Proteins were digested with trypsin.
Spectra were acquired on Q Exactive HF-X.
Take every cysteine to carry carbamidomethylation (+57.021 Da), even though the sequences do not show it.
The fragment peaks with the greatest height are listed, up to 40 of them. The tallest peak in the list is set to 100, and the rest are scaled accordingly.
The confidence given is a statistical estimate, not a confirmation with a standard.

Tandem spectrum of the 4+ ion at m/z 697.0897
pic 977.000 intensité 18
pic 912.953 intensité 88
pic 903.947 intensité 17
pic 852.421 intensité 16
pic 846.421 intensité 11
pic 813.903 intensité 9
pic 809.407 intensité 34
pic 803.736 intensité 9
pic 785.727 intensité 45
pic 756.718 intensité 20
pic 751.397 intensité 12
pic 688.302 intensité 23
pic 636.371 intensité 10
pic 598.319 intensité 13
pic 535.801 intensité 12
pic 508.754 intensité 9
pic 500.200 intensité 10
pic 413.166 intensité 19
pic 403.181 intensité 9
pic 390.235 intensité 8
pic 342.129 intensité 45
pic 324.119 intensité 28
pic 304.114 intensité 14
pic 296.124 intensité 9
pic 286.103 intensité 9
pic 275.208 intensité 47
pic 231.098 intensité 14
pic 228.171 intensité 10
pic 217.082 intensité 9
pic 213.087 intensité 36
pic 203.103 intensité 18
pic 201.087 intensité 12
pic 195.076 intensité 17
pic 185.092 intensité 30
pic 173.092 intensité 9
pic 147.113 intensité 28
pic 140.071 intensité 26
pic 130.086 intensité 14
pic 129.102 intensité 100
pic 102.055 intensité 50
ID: ETEASSEVKPTSTQDTSQKDFVDKK (prob. 99%)
PTMs: none
Molecular formula: C116H189N31O48
Calculated monoisotopic mass: 2784.3301 Da
Error: -0.2 ppm
Order not fixed by the main ion series: E1-T2, S6-V8, P10-T11, S12-D15, T16-K19, F21-V22
What each peak is:
pic 977.000 intensité 18 y17++
pic 912.953 intensité 88 y16++
pic 903.947 intensité 17 y16-H2O++
pic 852.421 intensité 16 y23+++
pic 846.421 intensité 11 ?
pic 813.903 intensité 9 y14++
pic 809.407 intensité 34 y22+++
pic 803.736 intensité 9 ?
pic 785.727 intensité 45 y21+++
pic 756.718 intensité 20 y20+++
pic 751.397 intensité 12 y6
pic 688.302 intensité 23 ?
pic 636.371 intensité 10 y5
pic 598.319 intensité 13 y10++
pic 535.801 intensité 12 ?
pic 508.754 intensité 9 ?
pic 500.200 intensité 10 b5-H2O
pic 413.166 intensité 19 b4-H2O
pic 403.181 intensité 9 int(SSEV)
pic 390.235 intensité 8 y3
pic 342.129 intensité 45 b3-H2O
pic 324.119 intensité 28 ?
pic 304.114 intensité 14 int(SSE)
pic 296.124 intensité 9 ?
pic 286.103 intensité 9 int(SSE-H2O)
pic 275.208 intensité 47 y2
pic 231.098 intensité 14 b2
pic 228.171 intensité 10 int(VK)
pic 217.082 intensité 9 int(SE)
pic 213.087 intensité 36 b2-H2O
pic 203.103 intensité 18 a2
pic 201.087 intensité 12 int(EA)
pic 195.076 intensité 17 ?
pic 185.092 intensité 30 ?
pic 173.092 intensité 9 int(EA-CO)
pic 147.113 intensité 28 y1
pic 140.071 intensité 26 ?
pic 130.086 intensité 14 y1-NH3
pic 129.102 intensité 100 y1-H2O
pic 102.055 intensité 50 a1